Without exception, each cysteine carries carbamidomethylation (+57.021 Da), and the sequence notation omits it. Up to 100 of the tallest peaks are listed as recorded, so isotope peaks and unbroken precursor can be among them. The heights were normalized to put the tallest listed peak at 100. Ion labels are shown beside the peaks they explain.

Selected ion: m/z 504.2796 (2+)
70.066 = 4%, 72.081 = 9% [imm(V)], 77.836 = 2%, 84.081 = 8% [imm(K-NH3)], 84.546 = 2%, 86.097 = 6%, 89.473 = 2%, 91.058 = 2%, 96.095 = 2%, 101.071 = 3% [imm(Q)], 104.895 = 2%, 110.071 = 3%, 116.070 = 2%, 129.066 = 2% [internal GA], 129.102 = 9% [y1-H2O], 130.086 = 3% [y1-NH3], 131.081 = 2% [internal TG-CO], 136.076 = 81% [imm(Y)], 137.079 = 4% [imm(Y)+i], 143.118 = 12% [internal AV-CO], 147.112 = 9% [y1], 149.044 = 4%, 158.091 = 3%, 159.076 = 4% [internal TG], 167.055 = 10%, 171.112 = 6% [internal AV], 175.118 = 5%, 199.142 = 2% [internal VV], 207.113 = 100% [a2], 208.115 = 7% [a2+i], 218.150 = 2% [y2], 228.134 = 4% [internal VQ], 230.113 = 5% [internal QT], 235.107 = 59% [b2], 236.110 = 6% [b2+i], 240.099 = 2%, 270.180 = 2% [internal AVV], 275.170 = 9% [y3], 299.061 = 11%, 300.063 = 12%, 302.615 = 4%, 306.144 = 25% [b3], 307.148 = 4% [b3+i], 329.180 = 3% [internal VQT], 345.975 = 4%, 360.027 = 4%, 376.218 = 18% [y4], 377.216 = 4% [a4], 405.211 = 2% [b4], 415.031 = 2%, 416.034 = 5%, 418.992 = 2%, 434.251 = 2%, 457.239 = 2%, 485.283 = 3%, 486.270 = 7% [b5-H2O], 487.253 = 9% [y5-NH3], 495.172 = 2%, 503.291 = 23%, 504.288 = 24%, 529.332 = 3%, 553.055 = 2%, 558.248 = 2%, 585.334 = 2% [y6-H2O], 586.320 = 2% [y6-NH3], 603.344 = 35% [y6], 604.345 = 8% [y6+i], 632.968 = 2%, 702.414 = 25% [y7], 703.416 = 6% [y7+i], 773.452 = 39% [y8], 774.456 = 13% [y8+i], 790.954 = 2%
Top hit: AYAVVQTGAK (0.99)
Modifications: none
Calculated monoisotopic mass: 1006.5447 Da
Precursor error: -0.1 ppm
Backbone bonds with an ion: 7 of 9
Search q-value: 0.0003
Protein's organism: Aspergillus brasiliensis

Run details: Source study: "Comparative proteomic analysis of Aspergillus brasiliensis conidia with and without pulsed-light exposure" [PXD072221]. Source species: Aspergillus brasiliensis CBS 101740. The sample: strain: CBS 101740; material: conidia; treatment: pulsed light; dose: 1.24 J/cm2. The protease used was trypsin. Data acquired on Q Exactive HF.